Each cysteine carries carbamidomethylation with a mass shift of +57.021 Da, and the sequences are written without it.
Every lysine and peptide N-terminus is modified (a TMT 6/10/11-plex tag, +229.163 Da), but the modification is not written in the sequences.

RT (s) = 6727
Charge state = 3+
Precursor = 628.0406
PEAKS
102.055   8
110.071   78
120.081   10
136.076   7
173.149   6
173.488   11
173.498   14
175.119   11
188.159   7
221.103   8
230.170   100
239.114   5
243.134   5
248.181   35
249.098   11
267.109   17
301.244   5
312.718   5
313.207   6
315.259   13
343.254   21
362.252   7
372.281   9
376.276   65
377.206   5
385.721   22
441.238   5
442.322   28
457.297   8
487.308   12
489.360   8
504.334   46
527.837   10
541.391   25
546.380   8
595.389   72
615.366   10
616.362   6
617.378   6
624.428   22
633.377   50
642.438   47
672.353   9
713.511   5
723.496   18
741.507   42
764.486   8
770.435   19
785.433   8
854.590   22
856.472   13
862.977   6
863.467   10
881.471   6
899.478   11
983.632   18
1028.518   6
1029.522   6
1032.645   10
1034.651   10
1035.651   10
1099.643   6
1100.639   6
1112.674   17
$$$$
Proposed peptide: IVVTVLEEHEQK
Chance of being right: 0.99
Molecular formula: C79[13C]8H146N18[15N]2O25 | Calculated monoisotopic mass: 1881.0977 Da | Error: +1.2 ppm | Share of listed intensity explained: 68% | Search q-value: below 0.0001
Ion assignments: y1 at 376.276, y2 at 504.334, y3 at 633.377, y4 at 770.435, y4²⁺ at 385.721, y5 at 899.478, y6 at 1028.518, b1 at 343.254, b2 at 442.322, b3 at 541.391, b4 at 642.438, b5 at 741.507, b6 at 854.590, b7 at 983.632, b8 at 1112.674, y2-NH3 at 487.308, y3-H2O at 615.366, y4-NH3²⁺ at 377.206, y5-H2O at 881.471, y5-H2O²⁺ at 441.238, b4-H2O at 624.428, b5-H2O at 723.496, a1 at 315.259, a5 at 713.511, int EH-CO at 239.114, int LE at 243.134, int EH-H2O at 249.098, int EH at 267.109, immonium E at 102.055, immonium H at 110.071, intact tag at 230.170, y6 M+1 at 1029.522

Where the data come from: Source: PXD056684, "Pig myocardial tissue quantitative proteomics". The specimen is from Sus scrofa domesticus. Conditions of this sample: strain: Large White; material: myocardial tissue. Digestion of the proteins employed trypsin. For these measurements the instrument was Orbitrap Fusion and fragmentation was done by HCD.